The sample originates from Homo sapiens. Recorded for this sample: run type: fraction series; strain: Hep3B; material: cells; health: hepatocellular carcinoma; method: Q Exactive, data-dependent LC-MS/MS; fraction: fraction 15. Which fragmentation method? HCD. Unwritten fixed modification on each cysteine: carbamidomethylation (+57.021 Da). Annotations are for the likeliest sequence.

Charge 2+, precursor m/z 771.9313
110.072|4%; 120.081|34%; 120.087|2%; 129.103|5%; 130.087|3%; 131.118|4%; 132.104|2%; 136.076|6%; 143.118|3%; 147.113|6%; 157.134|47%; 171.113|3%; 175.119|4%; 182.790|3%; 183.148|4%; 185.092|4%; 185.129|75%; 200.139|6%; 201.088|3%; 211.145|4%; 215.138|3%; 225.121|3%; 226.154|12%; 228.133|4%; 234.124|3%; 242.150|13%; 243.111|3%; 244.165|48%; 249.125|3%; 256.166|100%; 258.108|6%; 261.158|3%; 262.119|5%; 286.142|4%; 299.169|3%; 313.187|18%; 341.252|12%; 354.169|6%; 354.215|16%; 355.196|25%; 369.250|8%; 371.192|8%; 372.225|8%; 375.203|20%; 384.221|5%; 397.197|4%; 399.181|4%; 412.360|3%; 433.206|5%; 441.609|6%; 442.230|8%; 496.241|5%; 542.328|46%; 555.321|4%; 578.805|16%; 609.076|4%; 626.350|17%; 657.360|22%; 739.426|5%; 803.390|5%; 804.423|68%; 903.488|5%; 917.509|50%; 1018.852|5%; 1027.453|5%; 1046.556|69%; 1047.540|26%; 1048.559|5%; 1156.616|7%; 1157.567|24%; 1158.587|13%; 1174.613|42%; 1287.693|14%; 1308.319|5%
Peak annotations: [(147.113, "y(1)+"), (244.165, "y(2)+"), (372.225, "y(3)+"), (542.328, "y(5)+"), (657.360, "y(6)+"), (804.423, "y(7)+"), (917.509, "y(8)+"), (1046.556, "y(9)+"), (1174.613, "y(10)+"), (1287.693, "y(11)+"), (185.129, "b(2)+"), (256.166, "b(3)+"), (369.250, "b(4)+"), (626.350, "b(6)+"), (129.103, "y(1)-H2O+"), (130.087, "y(1)-NH3+"), (226.154, "y(2)-H2O+"), (354.215, "y(3)-H2O+"), (355.196, "y(3)-NH3+"), (578.805, "y(10)-H2O++"), (157.134, "a(2)+"), (143.118, "internal-GI-CO"), (171.113, "internal-GI"), (242.150, "internal-LQ"), (258.108, "internal-QE"), (261.158, "internal-IF"), (286.142, "internal-DGI"), (299.169, "internal-GIQ"), (313.187, "internal-ALQ"), (371.192, "internal-LQE"), (433.206, "internal-IFDG"), (442.230, "internal-ALQE"), (120.081, "immonium F")]
Candidate peptides:
1. ALALQEIFDGIQPK (high)
Mods: none
Elemental formula: C71H115N17O21
Monoisotopic mass: 1541.8453 Da
Species: Homo sapiens
Precursor neutral mass: 1541.848 Da
Residues the ladder does not order: A1-L2, G10-I11